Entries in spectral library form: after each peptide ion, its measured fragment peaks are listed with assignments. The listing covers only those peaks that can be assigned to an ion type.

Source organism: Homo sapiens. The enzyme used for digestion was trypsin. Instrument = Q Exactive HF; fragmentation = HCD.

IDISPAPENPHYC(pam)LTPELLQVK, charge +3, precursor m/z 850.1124
185.092	10	int SP
201.123	44	a2
227.103	10	int PE
229.118	54	b2
235.119	9	int PH
246.182	11	y2
256.130	10	int SPA
298.141	9	int APE
316.151	26	int DIS
340.188	8	int PEL
341.146	17	int PEN
342.203	21	b3
356.231	9	y3-H2O
357.211	9	y3-NH3
374.240	10	y3
411.224	12	b4-H2O
429.235	22	b4
487.326	11	y4
581.329	8	int PELLQ
600.406	9	y5
738.324	8	int PENPHY
757.904	10	y12^2+
806.432	20	y13^2+
826.506	44	y7
927.549	21	y8
976.503	100	y16^2+
1012.017	18	y17^2+
1040.641	8	y9
1052.029	6	y18-NH3^2+
1060.548	67	y18^2+
1061.048	99	y18^2+ iso1
1104.070	25	y19^2+
1214.685	24	y10
1377.744	18	y11
1514.817	8	y12
1611.861	30	y13
Estimated probability: 90%

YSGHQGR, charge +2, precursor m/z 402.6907
60.045	33	immonium S
84.045	10	immonium Q-NH3
110.072	16	immonium H
112.087	14	immonium R-NH3
136.076	94	immonium Y
158.093	16	y1-NH3
175.119	100	y1
223.107	23	a2
232.141	12	y2
249.133	27	y4^2+
251.102	7	b2
277.644	23	y5^2+
321.160	46	y6^2+
360.199	24	y3
393.684	15	parent-H2O^2+
554.279	38	y5
641.314	39	y6
Estimated probability: 99%

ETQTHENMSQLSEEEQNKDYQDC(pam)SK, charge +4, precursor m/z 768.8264
234.145	11	y2
408.192	20	y3
520.713	11	b9-H2O^2+
523.219	14	y4
651.279	11	y5
714.808	11	y11^2+
779.326	22	y12^2+
814.345	22	y6
822.336	48	b7-H2O
835.337	14	y13-NH3^2+
840.347	19	b7
843.851	22	y13^2+
878.853	12	b15-NH3^2+
887.365	100	b15^2+
929.359	21	y7
935.389	9	y15-NH3^2+
943.909	48	y15^2+
953.377	25	b8-H2O
971.388	15	b8
1007.925	10	y16^2+
1040.414	22	b9-H2O
1051.454	12	y17^2+
1057.461	12	y8
1058.431	13	b9
1168.472	20	b10-H2O
1171.493	17	y9
1186.484	14	b10
Estimated probability: 90%